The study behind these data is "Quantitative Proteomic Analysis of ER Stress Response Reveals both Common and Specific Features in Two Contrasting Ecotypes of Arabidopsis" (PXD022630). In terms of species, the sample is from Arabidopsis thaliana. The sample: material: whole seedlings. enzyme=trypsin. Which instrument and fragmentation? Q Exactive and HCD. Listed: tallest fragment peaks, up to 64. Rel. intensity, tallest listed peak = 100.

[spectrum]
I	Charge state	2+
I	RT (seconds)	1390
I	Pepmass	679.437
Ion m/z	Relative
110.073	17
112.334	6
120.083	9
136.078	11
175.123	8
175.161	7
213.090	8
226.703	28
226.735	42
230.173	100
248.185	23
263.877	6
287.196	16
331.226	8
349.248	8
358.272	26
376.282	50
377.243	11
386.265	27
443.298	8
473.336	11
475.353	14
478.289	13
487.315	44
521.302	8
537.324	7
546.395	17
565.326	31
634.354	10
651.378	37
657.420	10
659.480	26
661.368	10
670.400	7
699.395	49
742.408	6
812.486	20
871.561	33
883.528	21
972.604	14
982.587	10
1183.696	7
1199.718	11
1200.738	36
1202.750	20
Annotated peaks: {"internal-PD": 213.090, "cleaved tag": 230.173, "b1": 287.196, "a2": 358.272, "y1": 376.282, "b2": 386.265, "y2": 475.353, "y7-NH3 2+": 478.289, "b3": 487.315, "y3": 546.395, "y4": 659.480, "b5": 699.395, "b6": 812.486, "y6": 871.561, "b7": 883.528, "y7": 972.604, "b8": 982.587}
Best candidate: (tmt)-GVTPDIAVK(tmt) - 99%
Mods: a TMT 6/10/11-plex tag on the N-terminus and a TMT 6/10/11-plex tag on K9; Bond coverage: 7 of 8; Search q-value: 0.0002